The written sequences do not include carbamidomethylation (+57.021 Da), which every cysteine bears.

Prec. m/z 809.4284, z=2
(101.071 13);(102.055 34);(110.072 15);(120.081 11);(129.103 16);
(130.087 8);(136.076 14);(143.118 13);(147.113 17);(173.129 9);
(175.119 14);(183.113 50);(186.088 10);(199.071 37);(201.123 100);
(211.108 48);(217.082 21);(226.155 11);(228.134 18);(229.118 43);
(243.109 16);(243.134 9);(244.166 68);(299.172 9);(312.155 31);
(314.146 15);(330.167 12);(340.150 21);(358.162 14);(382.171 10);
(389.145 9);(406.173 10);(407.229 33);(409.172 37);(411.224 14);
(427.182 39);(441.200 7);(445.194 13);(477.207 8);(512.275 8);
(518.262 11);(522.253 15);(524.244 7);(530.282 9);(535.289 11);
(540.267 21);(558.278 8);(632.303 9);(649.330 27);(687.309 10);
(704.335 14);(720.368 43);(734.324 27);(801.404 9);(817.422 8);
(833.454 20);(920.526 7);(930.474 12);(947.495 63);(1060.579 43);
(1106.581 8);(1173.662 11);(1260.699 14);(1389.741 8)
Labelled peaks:
  101.071 Imm-Q
  102.055 a1
  129.103 y1-18
  130.087 y1-17
  136.076 Imm-Y
  147.113 y1
  186.088 int AN
  199.071 int ES-18
  201.123 a2
  211.108 b2-18
  217.082 int ES
  226.155 y2-18
  228.134 int IN
  229.118 b2
  243.109 int NQ
  244.166 y2
  299.172 int NLA
  314.146 int ANQ
  330.167 a3
  340.150 b3-18
  358.162 b3
  406.173 int NQY
  407.229 y3
  427.182 b4-18
  445.194 b4
  477.207 int ANQY
  518.262 y4-17
  530.282 a5
  535.289 y4
  540.267 b5-18
  558.278 b5
  632.303 y5-17
  649.330 y5
  720.368 y6
  833.454 y7
  930.474 y8-17
  947.495 y8
  1060.579 y9
  1173.662 y10
  1260.699 y11
  1389.741 y12
Leading candidate: EVESLINLANQYPK
Confidence: secure, 99%
Runners-up: nothing close
Modifications: none
Molecular formula: C72H116N18O24
Mass error: +0.8 ppm
Cleavages seen: 12 of 13
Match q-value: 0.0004

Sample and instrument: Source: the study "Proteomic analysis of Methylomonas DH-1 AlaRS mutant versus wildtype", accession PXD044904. The sample analysed here came from Methylomonas sp. Recorded for this sample: strain: DH-1; material: cells; medium: nitrate mineral salts medium with 20% methane. Proteolysis: trypsin. Note that the data were acquired on Q Exactive Plus with HCD fragmentation.